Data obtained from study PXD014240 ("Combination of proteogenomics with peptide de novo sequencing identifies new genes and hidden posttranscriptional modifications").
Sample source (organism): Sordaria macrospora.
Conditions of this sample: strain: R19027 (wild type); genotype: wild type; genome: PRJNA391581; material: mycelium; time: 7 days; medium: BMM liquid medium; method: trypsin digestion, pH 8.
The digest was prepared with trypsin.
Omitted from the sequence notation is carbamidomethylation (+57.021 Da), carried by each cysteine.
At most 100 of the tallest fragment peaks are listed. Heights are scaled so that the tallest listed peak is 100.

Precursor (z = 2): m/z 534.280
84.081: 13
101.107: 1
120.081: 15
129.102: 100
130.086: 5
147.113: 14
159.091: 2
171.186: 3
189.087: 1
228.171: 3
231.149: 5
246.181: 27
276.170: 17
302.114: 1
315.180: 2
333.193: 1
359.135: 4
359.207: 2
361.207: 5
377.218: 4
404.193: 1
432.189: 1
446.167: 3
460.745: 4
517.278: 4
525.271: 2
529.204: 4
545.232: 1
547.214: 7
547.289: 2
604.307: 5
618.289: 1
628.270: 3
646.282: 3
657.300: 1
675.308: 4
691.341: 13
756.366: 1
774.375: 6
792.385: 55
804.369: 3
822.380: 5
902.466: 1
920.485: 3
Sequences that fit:
* FKTSGWDVK (99%)
Formula: C50H74N12O14; Share of listed intensity explained: 89%; Backbone bonds with an ion: 8 of 8; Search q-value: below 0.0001; Residues the ladder does not order: none
Labelled peaks:
mz,ion
84.08,imm K-NH3
101.11,imm K
120.08,imm F
129.10,y1-H2O
130.09,y1-NH3
147.11,y1
159.09,imm W
189.09,int. TS
228.17,y2-H2O
246.18,y2
276.17,b2
302.11,int. WD
359.14,int. GWD
359.21,b3-H2O
361.21,y3
377.22,b3
432.19,int. TSGW
446.17,int. SGWD
460.75,y8(2+)
525.27,precursor-H2O(2+)
547.29,y4
604.31,y5
691.34,y6
774.38,y7-H2O
792.39,y7
804.37,b7-H2O
822.38,b7
902.47,y8-H2O
920.49,y8